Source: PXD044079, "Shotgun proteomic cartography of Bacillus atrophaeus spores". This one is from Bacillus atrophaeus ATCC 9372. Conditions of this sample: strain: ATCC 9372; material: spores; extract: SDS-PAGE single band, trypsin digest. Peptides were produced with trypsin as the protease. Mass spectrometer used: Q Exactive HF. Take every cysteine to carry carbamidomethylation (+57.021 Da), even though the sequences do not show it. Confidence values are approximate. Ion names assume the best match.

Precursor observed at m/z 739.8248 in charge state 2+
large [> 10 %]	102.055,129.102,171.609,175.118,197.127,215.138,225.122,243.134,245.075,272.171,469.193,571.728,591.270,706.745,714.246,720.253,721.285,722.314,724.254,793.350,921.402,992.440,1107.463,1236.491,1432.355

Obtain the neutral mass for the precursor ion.
M = (m/z − 1.00728) × 2 = 1477.635 Da.

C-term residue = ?
Arginine (R).

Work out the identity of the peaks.
y(1) 175.118; y(5) 591.270; y(6) 722.314; y(7) 793.350; y(8) 921.402; y(9) 992.440; y(10) 1107.463; b(2) 243.134; b(2)-H2O 225.122; b(4)-H2O 469.193; a(1) 102.055; a(2) 215.138; int. ED 245.075

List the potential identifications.
ELEDAQAMTEGER (prob. 99%)

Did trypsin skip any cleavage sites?
None present.

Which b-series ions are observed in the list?
b2.